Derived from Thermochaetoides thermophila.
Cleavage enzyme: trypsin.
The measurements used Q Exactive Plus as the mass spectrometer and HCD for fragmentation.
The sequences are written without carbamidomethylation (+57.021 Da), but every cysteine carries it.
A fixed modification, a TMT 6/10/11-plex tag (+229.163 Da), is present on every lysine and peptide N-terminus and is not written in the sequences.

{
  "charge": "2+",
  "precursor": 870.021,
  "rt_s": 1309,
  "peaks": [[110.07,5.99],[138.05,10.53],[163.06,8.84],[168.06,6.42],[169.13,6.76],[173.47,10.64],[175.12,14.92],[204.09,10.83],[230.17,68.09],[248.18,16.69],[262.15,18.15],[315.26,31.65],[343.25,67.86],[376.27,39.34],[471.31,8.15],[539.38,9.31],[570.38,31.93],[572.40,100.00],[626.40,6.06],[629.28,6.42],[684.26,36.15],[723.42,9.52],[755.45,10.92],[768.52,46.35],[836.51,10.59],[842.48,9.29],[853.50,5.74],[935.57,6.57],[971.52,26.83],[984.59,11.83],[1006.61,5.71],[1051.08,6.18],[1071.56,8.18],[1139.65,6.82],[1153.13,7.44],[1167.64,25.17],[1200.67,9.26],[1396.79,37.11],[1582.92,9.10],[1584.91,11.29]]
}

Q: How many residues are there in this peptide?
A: A total of 12 residues.

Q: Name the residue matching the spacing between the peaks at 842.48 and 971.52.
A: Here the gap is 129.04, a match for glutamate (E) with its residue mass of 129.04.

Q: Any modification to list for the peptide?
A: No, none.

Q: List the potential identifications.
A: LPVSESEPVPVK
Assignment confidence: very high

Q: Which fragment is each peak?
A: 572.40 -> y3, 230.17 -> whole tag, 343.25 -> b1, 768.52 -> y5, 376.27 -> y1, 1396.79 -> y11, 315.26 -> a1, 971.52 -> b7, 1167.64 -> b9, 984.59 -> y7, 755.45 -> b5, 539.38 -> b3, 842.48 -> b6, 1200.67 -> y9, 1139.65 -> a9, 629.28 -> internal-PVSESE, 626.40 -> b4

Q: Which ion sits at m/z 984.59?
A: m/z 984.59 corresponds to y7, i.e. the last 7 residues (SEPVPVK), charge 1+.

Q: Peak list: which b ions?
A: b1, b3, b4, b5, b6, b7 and b9.